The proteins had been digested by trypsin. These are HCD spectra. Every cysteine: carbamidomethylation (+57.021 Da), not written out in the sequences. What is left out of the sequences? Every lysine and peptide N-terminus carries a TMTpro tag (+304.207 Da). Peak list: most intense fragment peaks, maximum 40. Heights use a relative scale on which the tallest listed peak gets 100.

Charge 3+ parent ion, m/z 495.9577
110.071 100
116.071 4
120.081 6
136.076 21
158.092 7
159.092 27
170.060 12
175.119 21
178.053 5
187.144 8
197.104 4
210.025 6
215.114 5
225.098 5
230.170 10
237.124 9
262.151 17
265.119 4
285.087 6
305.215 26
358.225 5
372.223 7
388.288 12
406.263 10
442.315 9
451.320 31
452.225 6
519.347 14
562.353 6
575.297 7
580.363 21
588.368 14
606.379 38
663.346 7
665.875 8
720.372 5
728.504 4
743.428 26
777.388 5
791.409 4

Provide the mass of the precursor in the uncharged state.
Applying (m/z − 1.00728) × 3 yields 1484.851 Da.

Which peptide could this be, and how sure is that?
TISHYEK
Confidence: 99%

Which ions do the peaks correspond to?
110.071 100 immonium H
116.071 4 ?
120.081 6 ?
136.076 21 immonium Y
158.092 7 ?
159.092 27 ?
170.060 12 ?
175.119 21 ?
178.053 5 ?
187.144 8 ?
197.104 4 int(SH-CO)
210.025 6 ?
215.114 5 ?
225.098 5 int(SH)
230.170 10 ?
237.124 9 ?
262.151 17 ?
265.119 4 ?
285.087 6 ?
305.215 26 tag ion
358.225 5 ?
372.223 7 b4²⁺
388.288 12 ?
406.263 10 b1
442.315 9 ?
451.320 31 y1
452.225 6 ?
519.347 14 b2
562.353 6 y2-H2O
575.297 7 ?
580.363 21 y2
588.368 14 b3-H2O
606.379 38 b3
663.346 7 ?
665.875 8 ?
720.372 5 ?
728.504 4 ?
743.428 26 parent²⁺
777.388 5 ?
791.409 4 ?

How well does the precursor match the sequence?
+1.9 ppm, based on a calculated m/z of 495.9568.